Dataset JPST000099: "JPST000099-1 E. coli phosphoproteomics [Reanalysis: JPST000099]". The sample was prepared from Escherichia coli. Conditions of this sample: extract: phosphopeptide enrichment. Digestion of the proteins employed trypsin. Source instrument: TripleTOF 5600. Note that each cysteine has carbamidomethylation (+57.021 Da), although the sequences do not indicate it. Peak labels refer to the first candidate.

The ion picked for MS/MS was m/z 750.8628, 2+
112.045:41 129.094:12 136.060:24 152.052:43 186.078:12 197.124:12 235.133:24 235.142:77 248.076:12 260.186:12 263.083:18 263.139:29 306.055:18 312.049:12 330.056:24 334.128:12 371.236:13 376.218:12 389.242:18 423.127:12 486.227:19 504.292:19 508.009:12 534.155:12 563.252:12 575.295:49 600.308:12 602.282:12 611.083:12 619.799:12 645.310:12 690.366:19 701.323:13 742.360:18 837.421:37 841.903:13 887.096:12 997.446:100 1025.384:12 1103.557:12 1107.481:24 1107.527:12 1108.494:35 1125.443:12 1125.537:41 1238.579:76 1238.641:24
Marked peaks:
- y3, 389.242
- y5, 575.295
- y9++, 563.252
- y10, 1238.579
- y10++, 619.799
- y11++, 701.323
- b2, 263.139
- b3, 376.218
- b8, 997.446
- y3-H2O, 371.236
- y9-H2O, 1107.481
- a2, 235.142
Candidate: VYLQCFDADELK (confidence 0.99)
Modifications: only the fixed ones
Elemental formula: C67H101N15O22S
Calculated mass: 1499.6966 Da
Backbone bonds with an ion: 6 of 11
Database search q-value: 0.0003
Protein: Glycerophosphodiester phosphodiesterase, periplasmic (glpQ, P09394)
Precursor neutral mass: 1499.711 Da
Residues the ladder does not order: Q4-D7, E10-K12